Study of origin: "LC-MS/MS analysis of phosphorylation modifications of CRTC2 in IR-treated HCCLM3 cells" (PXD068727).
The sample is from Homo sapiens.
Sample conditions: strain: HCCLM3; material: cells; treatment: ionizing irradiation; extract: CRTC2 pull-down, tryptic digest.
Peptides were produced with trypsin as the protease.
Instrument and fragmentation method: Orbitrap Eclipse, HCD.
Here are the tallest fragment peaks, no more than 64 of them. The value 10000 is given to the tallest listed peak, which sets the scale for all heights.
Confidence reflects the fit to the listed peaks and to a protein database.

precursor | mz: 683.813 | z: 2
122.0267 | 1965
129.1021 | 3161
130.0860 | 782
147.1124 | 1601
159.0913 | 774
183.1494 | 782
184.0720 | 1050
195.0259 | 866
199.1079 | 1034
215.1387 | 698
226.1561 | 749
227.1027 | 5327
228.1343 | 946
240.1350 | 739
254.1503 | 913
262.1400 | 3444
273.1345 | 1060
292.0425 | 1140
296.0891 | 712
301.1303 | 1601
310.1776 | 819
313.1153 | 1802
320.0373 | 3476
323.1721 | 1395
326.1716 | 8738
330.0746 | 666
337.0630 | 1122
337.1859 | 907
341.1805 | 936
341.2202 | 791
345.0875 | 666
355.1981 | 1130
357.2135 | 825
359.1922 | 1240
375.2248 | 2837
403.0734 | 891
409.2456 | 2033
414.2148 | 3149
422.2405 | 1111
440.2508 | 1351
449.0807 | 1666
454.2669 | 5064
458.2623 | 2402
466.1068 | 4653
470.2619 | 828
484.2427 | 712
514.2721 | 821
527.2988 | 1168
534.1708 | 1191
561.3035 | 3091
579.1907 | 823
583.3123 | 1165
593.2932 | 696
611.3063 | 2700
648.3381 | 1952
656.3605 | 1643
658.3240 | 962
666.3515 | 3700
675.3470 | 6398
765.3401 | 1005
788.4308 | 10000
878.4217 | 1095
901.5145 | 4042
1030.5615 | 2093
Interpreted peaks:
147.1124,y1 +K
262.1400,y2 +D
375.2248,y3 +L
561.3035,y4 +W
675.3470,y5 +N
788.4308,y6 +I
901.5145,y7 +I
1030.5615,y8 +E
337.0630,b2 +C(cys)N
466.1068,b3 +E
579.1907,b4 +I
129.1021,y1-H2O
130.0860,y1-NH3
357.2135,y3-H2O
658.3240,y5-NH3
320.0373,b2-NH3
449.0807,b3-NH3
195.0259,a1
341.2202,IIN internal
414.2148,INW internal
470.2619,NEII internal
527.2988,IINW internal
159.0913,imm. W
Match: C(cys)NEIINWLDK - 0.85
Modifications: cysteinylation on C1
Monoisotopic mass: 1365.6057 Da
Share of listed intensity explained: 47%
Source protein: Heat shock cognate 71 kDa protein (HSPA8, P11142)
Position in protein: 574-583
Residues whose order the peaks leave open: C1-N2